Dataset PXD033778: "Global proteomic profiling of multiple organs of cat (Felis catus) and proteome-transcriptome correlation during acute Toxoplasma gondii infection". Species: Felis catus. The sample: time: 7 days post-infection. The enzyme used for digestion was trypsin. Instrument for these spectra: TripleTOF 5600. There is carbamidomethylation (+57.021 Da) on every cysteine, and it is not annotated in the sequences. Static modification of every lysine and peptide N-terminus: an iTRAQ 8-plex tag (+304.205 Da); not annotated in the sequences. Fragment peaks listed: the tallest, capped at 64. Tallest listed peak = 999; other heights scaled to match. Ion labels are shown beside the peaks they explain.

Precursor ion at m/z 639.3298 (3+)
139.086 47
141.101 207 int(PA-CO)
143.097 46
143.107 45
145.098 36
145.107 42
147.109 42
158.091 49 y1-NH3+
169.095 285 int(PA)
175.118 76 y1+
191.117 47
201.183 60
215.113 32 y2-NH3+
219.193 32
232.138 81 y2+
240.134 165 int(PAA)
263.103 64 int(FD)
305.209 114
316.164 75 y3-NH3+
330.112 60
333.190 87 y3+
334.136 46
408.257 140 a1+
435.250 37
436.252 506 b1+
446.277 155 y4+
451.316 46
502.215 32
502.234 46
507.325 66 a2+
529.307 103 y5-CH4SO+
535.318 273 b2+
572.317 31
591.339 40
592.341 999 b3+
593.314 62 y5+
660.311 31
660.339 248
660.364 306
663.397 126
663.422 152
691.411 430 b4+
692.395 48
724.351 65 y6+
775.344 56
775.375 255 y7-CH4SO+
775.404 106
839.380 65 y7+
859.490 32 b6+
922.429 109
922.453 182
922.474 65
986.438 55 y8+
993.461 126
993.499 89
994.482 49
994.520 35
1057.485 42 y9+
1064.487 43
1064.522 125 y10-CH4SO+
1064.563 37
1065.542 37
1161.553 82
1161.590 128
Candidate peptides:
1. MVGVPAAFDMM[Oxidation]LTGR (0.80)
2. MVGVPAAFDM[Oxidation]MLTGR (0.15)
The doubt is over which residue is modified.
Organism: Felis catus